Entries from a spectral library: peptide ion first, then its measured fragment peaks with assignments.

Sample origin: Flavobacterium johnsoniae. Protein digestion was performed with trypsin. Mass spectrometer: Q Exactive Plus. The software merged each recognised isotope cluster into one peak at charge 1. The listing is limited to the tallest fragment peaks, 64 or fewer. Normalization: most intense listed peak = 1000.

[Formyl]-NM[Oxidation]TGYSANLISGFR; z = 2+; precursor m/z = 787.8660
110.071;79
120.081;370 Imm-F
129.102;263
130.065;53
130.086;72
136.076;218 Imm-Y
138.091;40
143.118;154
147.113;137
159.077;51 internal TG
159.091;65
175.119;123 y1
183.149;52
185.164;59
186.124;55
187.144;39
197.128;39
198.087;88
208.072;47
213.087;56
215.139;88
228.135;64 internal NL
247.107;61
256.202;67
264.134;61
272.069;52 b2-H2O
282.106;56
290.080;360 b2
292.129;55 internal SGF
294.181;51
345.120;45
355.105;51
356.090;44
373.118;166 b3-H2O
379.209;171 y3
386.202;43 internal SANL
391.127;47 b3
404.124;44
405.211;38 internal ISGF
412.129;56
413.113;52
430.138;448 b4-H2O
448.150;144 b4
466.240;517 y4
565.206;92
579.325;250 y5
593.199;41 b5-H2O
601.300;39
611.211;42 b5
692.407;106 y6
729.350;46
752.060;38
806.450;284 y7
877.488;271 y8
878.478;79
964.521;1000 y9
966.507;49
971.519;78
996.413;72 b9
1127.585;369 y10
1184.605;604 y11
1285.652;274 y12
1474.696;68
1742.895;75
Probability: 90%